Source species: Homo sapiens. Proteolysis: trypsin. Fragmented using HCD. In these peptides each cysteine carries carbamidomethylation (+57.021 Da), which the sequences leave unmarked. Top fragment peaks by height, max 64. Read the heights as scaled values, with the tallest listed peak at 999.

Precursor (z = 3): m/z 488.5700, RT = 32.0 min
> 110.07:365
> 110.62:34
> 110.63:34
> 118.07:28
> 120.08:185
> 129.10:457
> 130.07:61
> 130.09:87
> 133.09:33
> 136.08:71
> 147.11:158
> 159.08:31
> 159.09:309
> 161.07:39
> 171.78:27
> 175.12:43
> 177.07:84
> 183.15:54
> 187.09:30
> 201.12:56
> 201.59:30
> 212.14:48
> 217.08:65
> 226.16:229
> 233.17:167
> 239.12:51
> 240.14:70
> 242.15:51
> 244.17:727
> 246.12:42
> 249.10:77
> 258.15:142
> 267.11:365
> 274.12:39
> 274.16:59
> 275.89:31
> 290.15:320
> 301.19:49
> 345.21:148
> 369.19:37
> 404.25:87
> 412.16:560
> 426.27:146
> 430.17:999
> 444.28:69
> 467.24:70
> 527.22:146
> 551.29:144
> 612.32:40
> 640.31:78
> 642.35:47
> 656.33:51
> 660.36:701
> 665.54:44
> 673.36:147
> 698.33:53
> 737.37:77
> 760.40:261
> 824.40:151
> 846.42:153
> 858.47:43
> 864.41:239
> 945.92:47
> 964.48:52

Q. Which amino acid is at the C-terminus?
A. Lysine (K)

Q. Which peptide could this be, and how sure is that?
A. HEYPLSWM[+15.9949]KEK [very strong, 99%]

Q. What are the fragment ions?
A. 430.17 [b3], 412.16 [b3-H2O], 129.10 [y1-H2O], 110.07 [Imm-H], 267.11 [b2], 159.09 [Imm-W], 760.40 [y6-CH4SO], 147.11 [y1], 824.40 [y6], 673.36 [y5-CH4SO], 527.22 [b4], 551.29 [y4], 258.15 [y2-H2O], 404.25 [y3], 130.09 [y1-NH3], 640.31 [b5], 737.37 [y5], 249.10 [b2-H2O], 136.08 [Imm-Y], 130.07 [y2-NH3++], 201.12 [int(LS)], 239.12 [a2], 246.12 [int(SW-CO)], 274.12 [int(SW)], 369.19 [y5++]

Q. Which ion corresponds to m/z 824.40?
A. The peak at m/z 824.40 is assigned to y6, which represents the last 6 residues (SWMKEK), charge 1+.

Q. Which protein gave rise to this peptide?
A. NAD-dependent protein deacetylase sirtuin-2 (SIRT2, Q8IXJ6), residues 202 to 212.

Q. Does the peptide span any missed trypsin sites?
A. Number missed: 1, directly after K9.